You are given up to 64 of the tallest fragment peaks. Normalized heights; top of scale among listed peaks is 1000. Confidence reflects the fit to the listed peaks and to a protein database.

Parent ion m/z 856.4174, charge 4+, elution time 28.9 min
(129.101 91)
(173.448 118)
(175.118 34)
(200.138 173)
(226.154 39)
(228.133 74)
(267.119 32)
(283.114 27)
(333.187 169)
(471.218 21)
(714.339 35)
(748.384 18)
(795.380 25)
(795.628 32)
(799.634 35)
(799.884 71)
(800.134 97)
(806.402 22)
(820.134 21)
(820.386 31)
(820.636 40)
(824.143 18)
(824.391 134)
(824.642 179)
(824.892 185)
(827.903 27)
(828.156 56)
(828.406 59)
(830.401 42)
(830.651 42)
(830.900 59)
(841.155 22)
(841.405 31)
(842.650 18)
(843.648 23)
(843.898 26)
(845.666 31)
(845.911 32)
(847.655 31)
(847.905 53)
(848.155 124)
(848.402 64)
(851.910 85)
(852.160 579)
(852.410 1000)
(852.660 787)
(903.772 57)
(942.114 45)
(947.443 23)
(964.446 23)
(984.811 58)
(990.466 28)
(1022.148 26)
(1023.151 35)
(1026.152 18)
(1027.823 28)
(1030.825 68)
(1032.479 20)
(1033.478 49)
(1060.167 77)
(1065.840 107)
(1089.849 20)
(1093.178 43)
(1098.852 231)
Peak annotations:
175.118	y1 +R
947.443	y8
806.402	y21^3
903.772	y23^3 +YE
984.811	y25^3 +KD
1027.823	y26^3 +E
1065.840	y27^3 +N
799.634	y27^4
827.903	y28^4 +L
228.133	b2 +NL
471.218	b4 +NE
714.339	b6 +KD
942.114	b24^3
200.138	a2
851.910	prec-H2O^4
852.160	prec-NH3^4
799.884	y27^4 13C
800.134	y27^4 13C2
828.156	y28^4 13C
828.406	y28^4 13C2
852.410	prec-NH3^4 13C
852.660	prec-NH3^4 13C2
Suggested sequence: NLNEKDYELLCLDGTRKP(ox)VEEYANCHLAR [0.30]
Observed mass: 3421.640 Da

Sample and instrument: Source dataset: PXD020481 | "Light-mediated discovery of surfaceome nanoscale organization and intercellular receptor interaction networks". Digestion enzyme: trypsin. Peptides were fragmented with HCD.